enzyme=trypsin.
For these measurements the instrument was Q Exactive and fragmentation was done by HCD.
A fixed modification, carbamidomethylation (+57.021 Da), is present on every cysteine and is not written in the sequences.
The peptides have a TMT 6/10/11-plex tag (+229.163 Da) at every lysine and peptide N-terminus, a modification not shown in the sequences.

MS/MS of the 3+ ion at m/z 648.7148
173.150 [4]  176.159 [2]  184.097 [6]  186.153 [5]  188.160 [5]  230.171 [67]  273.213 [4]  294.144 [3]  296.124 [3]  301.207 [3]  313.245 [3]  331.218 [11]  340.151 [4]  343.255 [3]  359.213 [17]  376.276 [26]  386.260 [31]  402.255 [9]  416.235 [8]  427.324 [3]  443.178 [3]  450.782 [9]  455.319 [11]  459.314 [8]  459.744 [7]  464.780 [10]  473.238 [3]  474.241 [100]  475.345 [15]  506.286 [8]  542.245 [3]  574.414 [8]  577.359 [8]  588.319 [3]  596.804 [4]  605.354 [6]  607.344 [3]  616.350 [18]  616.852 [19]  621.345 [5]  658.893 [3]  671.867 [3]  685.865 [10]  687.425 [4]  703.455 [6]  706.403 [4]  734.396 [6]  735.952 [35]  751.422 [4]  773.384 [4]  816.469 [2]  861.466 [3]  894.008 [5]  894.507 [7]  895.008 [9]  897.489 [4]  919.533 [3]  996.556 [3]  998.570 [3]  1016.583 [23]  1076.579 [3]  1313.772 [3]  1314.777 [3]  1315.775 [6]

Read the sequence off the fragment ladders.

Taking the precursor at m/z 648.7148 with its charge of 3+, we get a neutral mass of 1943.123 Da.

y series, C-terminal residue first, counted from water plus a proton (19.018):
y1 376.276: +357.258 = K(+229.16)
y2 475.345: +99.069 = V
y3 574.414: +99.069 = V
y4 703.455: +129.041 = E
y6 919.533: +216.078 = possibly D + T, or E + S
y7 1016.583: +97.050 = P
MH+ - last y ion: 927.55 = residues not identified by this step

Here is the b series, read from the N-terminus and starting from a proton (1.007):
b1 359.213: +358.206 = E with the terminal +229.16
b2 474.241: +115.028 = D

Between the cleavages of b 474.241 and y 1016.583, by the precursor mass: 454.31 = possibly K(+229.16) + P

Sequence with mass gaps: ED<454.31>P<216.078>EVVK.

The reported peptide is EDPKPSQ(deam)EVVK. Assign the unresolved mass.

The gap of 454.31 is PK(tmt), calculated 454.311.
The gap of 216.078 is SQ(deam), calculated 216.075.
Whole peptide: calculated 1943.118 Da, measured 1943.123.

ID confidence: high, 98%
Fragment matches: 230.171 [whole tag], 331.218 [a1+], 359.213 [b1+], 376.276 [y1+], 427.324 [internal PK-CO], 443.178 [internal PSQ(deam)E], 455.319 [internal PK], 464.780 [b4++], 474.241 [b2+], 475.345 [y2+], 542.245 [internal PSQ(deam)EV], 574.414 [y3+], 621.345 [b7++], 685.865 [b8++], 687.425 [y8++], 703.455 [y4+], 735.952 [y9++], 897.489 [internal PKPSQ(deam)E], 919.533 [y6+], 998.570 [y7-H2O+], 1016.583 [y7+]